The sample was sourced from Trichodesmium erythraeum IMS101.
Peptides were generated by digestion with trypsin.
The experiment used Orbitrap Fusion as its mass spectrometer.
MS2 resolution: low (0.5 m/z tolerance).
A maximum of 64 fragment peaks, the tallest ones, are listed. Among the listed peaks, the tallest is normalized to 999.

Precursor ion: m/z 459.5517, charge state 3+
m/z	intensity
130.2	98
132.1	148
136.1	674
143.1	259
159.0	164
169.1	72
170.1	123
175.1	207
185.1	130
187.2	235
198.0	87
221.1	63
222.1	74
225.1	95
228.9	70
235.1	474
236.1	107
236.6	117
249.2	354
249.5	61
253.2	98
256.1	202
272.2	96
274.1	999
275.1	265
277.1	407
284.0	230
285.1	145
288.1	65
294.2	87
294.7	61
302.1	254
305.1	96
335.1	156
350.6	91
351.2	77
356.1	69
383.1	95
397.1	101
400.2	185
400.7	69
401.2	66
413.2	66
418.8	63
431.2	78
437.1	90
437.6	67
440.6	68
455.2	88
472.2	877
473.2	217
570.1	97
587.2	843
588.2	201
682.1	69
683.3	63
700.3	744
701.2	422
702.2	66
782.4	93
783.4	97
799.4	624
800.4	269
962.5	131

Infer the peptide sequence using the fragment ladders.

The precursor ion at m/z 459.5517 carries charge 3+, so its neutral mass is 1375.633 Da.

y ladder, starting at 19.018 for water plus a proton, read from the C-terminus:
y1 175.1: +156.1 = R
y2 335.1: +160.0 = C(+57.02)
y3 472.2: +137.1 = H
y4 587.2: +115.0 = D
y5 700.3: +113.1 = L/I
y6 799.4: +99.1 = V
y7 962.5: +163.1 = Y
MH+ minus the last y ion: 414.1 = residues left unassigned

That gives [414.1]YVLDHC[Carbamidomethyl]R; these steps do not settle the rest. L is written for L/I.

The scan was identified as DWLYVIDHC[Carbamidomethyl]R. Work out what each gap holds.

414.1 Da is DWL, whose residues add up to 414.190.
Its calculated mass is 1375.634 Da, and the precursor gives 1375.633.

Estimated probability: 99%
Annotation:
175.1,y1
335.1,y2
472.2,y3
236.6,y3^2
587.2,y4
294.2,y4^2
700.3,y5
350.6,y5^2
799.4,y6
400.2,y6^2
962.5,y7
302.1,b2
455.2,y3-NH3
570.1,y4-NH3
284.0,b2-H2O
397.1,b3-H2O
274.1,a2
136.1,imm. Y
159.0,imm. W
473.2,y3 iso1
588.2,y4 iso1
701.2,y5 iso1
800.4,y6 iso1